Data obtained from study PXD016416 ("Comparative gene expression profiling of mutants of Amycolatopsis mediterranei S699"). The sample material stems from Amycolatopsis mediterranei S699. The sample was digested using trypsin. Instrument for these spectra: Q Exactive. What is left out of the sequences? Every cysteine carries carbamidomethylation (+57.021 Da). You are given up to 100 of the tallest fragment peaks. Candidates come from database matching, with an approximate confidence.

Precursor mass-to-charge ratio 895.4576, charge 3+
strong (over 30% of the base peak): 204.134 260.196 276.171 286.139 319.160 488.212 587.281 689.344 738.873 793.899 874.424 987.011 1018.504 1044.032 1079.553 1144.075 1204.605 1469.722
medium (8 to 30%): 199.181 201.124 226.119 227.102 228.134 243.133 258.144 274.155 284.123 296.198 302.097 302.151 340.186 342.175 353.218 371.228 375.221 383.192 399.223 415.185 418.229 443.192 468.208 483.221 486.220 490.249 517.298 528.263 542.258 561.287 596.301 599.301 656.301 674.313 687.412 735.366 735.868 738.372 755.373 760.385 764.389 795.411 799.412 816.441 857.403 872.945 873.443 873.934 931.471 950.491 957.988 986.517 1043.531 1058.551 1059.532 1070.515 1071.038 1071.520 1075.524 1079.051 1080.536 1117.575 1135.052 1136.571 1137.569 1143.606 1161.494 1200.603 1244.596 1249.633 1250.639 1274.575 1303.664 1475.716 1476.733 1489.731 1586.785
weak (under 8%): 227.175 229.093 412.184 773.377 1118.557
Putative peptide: GDLLEANGGIFKPQGEAINAGAADDIK 99%
Modified residues: none | Mass error: +2.1 ppm | Intensity explained: 45% | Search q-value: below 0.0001 | Protein: Malate dehydrogenase (mdh, A0A9R0NYX6) | Location: 100-126 | Protein's organism: Amycolatopsis mediterranei | Residues whose order the peaks leave open: G1-L3, G9-I10, P13-Q14, G15-E16, A17-I18, G21-A22, I26-K27
Interpreted peaks: int GGI 228.134, int NGG 229.093, a3 258.144, y2 260.196, b3 286.139, int ADD 302.097, int NGGI 342.175, a4 371.228, y3 375.221, b4 399.223, int PQGE 412.184, int ADDI 415.185, int PQGEA 483.221, y4 490.249, b5 528.263, y5 561.287, int PQGEAI 596.301, b6 599.301, y7 689.344, y15++ 735.366, y15++ 13C 735.868, y8 760.385, y16++ 799.412, y9-NH3 857.403, y17++ 872.945, y17++ 13C 873.443, y9 874.424, y19++ 957.988, y20++ 986.517, y20++ 13C 987.011, b21-NH3++ 1018.504, y21++ 1043.531, y21++ 13C 1044.032, y11 1058.551, b11-NH3 1070.515, b11-NH3 13C 1071.520, y22++ 1079.051, y22++ 13C 1079.553, y23-NH3++ 1135.052, y13 1244.596, y15 1469.722